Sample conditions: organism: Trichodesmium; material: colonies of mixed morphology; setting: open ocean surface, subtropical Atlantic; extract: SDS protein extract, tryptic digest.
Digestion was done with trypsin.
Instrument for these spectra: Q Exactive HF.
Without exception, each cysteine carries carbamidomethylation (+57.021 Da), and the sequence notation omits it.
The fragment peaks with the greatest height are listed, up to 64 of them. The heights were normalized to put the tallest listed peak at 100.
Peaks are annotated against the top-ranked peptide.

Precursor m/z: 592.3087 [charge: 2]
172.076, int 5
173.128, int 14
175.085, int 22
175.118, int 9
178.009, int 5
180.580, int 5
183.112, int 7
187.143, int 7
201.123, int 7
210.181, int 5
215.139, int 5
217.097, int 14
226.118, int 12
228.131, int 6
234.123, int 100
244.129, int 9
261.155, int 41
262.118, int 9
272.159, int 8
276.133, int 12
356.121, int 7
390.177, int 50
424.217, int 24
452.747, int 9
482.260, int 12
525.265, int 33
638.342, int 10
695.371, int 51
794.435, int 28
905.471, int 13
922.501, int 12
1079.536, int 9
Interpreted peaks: a2 at 234.123, y6 at 695.371, b3 at 390.177, y2 at 261.155, y4 at 525.265, y7 at 794.435, y3 at 424.217, y8-NH3 at 905.471, y8 at 922.501, int FQ at 276.133, y2-NH3 at 244.129, b2 at 262.118, y8-H2O++ at 452.747, int GLT at 272.159, int LT-CO at 187.143, int LT at 215.139
Shortlist:
#1 NFQVGLTYNK 0.99
Calculated monoisotopic mass: 1182.6033 Da
Mass error: -0.4 ppm
Bonds covered: 6 of 9